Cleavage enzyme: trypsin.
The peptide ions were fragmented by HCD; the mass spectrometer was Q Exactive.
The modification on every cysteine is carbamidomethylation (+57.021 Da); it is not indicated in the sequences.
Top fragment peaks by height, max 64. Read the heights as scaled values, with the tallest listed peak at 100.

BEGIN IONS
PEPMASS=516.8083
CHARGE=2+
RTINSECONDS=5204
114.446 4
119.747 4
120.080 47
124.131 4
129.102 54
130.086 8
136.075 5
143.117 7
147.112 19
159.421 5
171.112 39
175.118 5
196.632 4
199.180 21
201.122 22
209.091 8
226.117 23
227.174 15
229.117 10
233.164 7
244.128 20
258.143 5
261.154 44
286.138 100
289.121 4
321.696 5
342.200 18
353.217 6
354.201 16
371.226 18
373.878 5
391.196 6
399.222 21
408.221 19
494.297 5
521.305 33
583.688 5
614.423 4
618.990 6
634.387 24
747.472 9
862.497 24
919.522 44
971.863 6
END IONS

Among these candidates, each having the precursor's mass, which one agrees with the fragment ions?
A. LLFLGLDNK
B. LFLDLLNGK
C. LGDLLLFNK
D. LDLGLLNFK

Candidate C.

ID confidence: 99%
Ions assigned:
120.080 → F immonium
129.102 → y1-H2O
130.086 → y1-NH3
143.117 → a2
147.112 → y1
171.112 → b2
199.180 → internal LL-CO
201.122 → internal DL-CO
227.174 → internal LL
229.117 → internal DL
244.128 → y2-NH3
258.143 → a3
261.154 → y2
286.138 → b3
342.200 → internal DLL
371.226 → a4
391.196 → y3-NH3
399.222 → b4
408.221 → y3
494.297 → b5-H2O
521.305 → y4
634.387 → y5
747.472 → y6
862.497 → y7
919.522 → y8